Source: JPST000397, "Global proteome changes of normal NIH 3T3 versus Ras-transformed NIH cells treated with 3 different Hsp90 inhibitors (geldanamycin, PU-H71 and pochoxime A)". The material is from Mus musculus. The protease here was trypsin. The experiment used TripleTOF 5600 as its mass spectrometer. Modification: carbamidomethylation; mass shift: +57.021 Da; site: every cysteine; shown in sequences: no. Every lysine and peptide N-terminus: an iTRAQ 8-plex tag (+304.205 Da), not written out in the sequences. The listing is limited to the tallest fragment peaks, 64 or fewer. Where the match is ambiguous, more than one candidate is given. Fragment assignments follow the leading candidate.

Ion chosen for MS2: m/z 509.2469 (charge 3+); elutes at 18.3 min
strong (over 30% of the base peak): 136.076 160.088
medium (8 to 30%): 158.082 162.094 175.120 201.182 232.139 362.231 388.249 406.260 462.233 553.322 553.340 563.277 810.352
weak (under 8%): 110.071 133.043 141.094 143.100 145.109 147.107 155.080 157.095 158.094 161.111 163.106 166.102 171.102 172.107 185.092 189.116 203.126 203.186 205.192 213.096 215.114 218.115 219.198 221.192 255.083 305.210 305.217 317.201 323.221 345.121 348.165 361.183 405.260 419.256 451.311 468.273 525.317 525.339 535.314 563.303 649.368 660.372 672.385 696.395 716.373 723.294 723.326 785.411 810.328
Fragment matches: 175.120 = y(1), 232.139 = y(2), 361.183 = y(3), 462.233 = y(4), 563.277 = y(5), 810.352 = y(7), 406.260 = b(1), 553.322 = b(2), 158.094 = y(1)-17, 215.114 = y(2)-17, 535.314 = b(2)-18, 785.411 = b(4)-18, 525.339 = a(2), 133.043 = imm. C(cam), 136.076 = imm. Y, 305.210 = whole tag
Call: TFYSCTTEGR, firm, 99%
Molecular formula: C58[13C]7H100N17[15N]O22S
Explained intensity: 32%
Cleavages seen: 8 of 9
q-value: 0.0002
Observed mass: 1524.719 Da
Stretches of unproven order: S4-C5